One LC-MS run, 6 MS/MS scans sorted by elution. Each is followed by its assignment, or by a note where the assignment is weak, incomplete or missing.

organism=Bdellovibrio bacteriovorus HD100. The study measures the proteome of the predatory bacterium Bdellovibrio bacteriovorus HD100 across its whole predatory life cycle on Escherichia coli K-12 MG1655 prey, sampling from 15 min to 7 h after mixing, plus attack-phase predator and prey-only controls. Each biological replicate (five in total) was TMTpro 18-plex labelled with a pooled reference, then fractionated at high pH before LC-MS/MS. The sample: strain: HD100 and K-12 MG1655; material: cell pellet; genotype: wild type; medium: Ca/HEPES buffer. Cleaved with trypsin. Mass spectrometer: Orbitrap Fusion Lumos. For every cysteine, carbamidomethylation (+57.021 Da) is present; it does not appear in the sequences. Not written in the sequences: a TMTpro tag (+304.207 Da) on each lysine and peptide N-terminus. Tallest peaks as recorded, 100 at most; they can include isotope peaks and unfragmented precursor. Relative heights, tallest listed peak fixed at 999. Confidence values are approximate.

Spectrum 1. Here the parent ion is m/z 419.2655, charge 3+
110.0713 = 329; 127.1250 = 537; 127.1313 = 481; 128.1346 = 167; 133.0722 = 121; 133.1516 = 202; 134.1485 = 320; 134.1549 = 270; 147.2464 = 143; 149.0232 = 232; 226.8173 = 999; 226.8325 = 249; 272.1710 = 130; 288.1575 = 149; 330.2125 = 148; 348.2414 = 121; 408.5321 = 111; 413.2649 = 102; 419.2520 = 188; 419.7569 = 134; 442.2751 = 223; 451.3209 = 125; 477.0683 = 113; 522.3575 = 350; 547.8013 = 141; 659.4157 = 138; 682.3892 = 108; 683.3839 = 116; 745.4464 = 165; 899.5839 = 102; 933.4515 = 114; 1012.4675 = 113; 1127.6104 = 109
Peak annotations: nothing assigned
Top candidate: no peptide assigned

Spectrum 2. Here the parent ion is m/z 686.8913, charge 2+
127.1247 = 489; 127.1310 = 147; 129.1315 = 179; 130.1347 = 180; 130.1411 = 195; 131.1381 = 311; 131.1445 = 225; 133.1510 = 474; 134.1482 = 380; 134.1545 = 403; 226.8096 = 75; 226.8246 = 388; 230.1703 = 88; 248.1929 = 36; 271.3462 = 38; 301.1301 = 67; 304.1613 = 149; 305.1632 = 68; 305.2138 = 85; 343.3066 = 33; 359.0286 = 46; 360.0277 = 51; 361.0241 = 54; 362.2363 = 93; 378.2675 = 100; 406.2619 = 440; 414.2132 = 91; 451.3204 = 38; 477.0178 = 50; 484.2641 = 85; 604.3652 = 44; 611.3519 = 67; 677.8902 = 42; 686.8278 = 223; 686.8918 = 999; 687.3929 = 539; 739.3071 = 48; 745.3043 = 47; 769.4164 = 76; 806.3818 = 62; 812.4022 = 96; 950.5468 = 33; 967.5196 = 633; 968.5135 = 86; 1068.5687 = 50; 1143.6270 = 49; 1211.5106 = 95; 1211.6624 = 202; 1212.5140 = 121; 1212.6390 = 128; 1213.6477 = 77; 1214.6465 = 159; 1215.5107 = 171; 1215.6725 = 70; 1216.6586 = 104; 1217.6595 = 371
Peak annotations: 451.32 is y1, 611.35 is y2, 769.42 is y4, 967.52 is y6, 484.26 is y6(2+), 406.26 is b1, 604.37 is b3, 378.27 is a1, 677.89 is precursor-18(2+), 686.89 is precursor(2+), 305.21 is intact tag, 127.12 is reporter, 127.13 is reporter, 129.13 is reporter, 130.13 is reporter, 130.14 is reporter, 131.14 is reporter, 131.14 is reporter, 133.15 is reporter, 134.15 is reporter, 134.15 is reporter, 687.39 is precursor(2+) M+1
Top candidate: TPTGTCK
Match probability: 0.30

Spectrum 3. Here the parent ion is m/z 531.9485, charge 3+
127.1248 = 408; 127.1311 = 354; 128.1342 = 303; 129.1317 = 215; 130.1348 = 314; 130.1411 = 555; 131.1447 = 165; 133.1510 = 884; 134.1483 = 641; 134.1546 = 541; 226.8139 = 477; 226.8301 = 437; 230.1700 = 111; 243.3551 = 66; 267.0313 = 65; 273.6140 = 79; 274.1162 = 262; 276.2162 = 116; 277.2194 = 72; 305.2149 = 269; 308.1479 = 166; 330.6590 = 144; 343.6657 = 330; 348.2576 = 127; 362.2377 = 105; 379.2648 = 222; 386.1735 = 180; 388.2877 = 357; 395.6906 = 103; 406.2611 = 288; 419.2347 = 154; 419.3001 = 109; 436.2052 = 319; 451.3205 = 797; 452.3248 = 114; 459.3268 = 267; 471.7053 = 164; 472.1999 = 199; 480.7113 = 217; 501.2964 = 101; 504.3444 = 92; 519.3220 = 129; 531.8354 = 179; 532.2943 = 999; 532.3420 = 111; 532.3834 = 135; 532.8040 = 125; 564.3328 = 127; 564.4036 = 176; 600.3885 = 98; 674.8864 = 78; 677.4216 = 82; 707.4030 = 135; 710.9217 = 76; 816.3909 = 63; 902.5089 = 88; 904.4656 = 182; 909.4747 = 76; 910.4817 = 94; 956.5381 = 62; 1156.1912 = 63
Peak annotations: nothing assigned
Top candidate: unassigned

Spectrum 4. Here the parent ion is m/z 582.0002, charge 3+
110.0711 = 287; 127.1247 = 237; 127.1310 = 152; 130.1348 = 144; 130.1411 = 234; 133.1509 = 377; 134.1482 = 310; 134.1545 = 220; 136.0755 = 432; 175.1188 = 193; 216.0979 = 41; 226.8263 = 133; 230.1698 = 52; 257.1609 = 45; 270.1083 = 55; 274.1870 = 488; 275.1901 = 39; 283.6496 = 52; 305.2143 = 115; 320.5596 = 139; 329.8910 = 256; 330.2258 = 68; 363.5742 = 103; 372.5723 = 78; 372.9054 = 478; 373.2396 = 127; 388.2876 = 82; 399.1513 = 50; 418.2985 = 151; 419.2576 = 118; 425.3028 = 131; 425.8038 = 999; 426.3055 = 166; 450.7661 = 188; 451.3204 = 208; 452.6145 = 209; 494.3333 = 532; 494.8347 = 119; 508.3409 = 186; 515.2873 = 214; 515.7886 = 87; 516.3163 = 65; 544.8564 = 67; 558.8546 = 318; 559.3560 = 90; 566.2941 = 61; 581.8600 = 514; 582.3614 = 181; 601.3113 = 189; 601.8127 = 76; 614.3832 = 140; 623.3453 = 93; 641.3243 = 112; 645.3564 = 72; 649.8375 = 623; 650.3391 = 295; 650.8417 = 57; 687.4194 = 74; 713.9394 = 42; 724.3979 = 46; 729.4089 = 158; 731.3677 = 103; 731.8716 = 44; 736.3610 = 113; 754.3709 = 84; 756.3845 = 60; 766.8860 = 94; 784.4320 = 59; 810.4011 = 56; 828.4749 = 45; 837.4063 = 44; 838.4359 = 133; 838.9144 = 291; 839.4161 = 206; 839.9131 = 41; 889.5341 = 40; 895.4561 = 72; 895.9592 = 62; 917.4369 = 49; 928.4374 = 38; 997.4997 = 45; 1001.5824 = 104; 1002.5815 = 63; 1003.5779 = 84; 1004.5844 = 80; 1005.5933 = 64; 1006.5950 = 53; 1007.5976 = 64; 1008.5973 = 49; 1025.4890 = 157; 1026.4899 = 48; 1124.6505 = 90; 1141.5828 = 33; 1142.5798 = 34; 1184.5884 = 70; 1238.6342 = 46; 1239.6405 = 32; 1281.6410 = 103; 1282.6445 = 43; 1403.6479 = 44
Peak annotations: 451.32 is y1, 508.34 is y2, 419.26 is b1, 623.35 is b3, 724.40 is b4, 838.44 is b5, 889.53 is y6-17, 1003.58 is y7-17, 305.21 is intact tag, 127.12 is reporter, 127.13 is reporter, 130.13 is reporter, 130.14 is reporter, 133.15 is reporter, 134.15 is reporter, 134.15 is reporter, 1004.58 is y7-17 M+1, 1005.59 is y7-17 M+2, 1006.60 is y7-17 M+3
Top candidate: NGFTNVEAVGK
Match probability: 0.80
Apparently also in the isolation window: NM[+15.9949]STYVDYK (3+, m/z 582.31): 566.29 is b2, 614.38 is y2, 729.41 is y3, 754.37 is b4, 828.47 is y4, 917.44 is b5

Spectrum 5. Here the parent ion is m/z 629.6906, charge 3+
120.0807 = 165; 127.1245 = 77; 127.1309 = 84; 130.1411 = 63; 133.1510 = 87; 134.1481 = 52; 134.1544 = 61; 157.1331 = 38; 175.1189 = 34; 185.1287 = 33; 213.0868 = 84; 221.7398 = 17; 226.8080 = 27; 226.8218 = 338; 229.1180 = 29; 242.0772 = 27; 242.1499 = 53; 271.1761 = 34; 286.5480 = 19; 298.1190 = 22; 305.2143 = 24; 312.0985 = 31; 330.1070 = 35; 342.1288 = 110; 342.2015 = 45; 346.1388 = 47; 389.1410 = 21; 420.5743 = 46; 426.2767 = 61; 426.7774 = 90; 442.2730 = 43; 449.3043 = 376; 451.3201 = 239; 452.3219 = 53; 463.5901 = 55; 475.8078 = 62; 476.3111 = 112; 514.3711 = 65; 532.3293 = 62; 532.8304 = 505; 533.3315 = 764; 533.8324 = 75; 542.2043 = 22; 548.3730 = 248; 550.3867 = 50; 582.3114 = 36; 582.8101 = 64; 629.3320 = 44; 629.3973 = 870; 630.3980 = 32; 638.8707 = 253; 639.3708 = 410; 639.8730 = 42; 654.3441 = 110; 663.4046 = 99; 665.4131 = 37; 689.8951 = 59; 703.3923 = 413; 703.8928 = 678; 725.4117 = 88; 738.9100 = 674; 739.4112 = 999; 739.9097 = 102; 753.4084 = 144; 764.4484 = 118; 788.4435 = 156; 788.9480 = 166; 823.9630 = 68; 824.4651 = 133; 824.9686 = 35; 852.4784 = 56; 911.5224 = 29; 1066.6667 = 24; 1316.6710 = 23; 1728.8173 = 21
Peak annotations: nothing assigned
Top candidate: no reliable match

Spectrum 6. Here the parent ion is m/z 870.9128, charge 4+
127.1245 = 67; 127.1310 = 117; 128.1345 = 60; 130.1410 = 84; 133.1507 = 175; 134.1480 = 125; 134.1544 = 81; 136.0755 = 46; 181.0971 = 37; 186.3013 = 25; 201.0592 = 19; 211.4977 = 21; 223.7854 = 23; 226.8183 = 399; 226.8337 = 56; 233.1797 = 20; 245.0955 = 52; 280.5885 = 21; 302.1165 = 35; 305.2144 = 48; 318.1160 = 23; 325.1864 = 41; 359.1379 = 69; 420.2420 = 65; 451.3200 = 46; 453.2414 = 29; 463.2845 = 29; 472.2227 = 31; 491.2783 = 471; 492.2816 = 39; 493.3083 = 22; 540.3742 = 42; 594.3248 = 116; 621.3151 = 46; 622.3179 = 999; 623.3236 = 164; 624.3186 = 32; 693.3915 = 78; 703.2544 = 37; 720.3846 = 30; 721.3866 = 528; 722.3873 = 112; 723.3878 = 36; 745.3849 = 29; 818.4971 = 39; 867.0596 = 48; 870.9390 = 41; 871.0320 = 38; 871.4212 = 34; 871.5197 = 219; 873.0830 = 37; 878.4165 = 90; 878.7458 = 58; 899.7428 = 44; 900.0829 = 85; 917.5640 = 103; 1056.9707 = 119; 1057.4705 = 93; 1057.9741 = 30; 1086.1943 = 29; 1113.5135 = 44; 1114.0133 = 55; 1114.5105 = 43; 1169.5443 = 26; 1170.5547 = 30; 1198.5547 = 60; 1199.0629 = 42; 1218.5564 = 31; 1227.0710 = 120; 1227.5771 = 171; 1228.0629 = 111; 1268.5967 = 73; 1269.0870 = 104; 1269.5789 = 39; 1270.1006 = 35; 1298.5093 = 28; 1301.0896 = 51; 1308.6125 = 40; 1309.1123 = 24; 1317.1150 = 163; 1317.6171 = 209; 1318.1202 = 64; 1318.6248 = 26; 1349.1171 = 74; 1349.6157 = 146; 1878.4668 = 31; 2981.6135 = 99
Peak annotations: nothing assigned
Top candidate: none found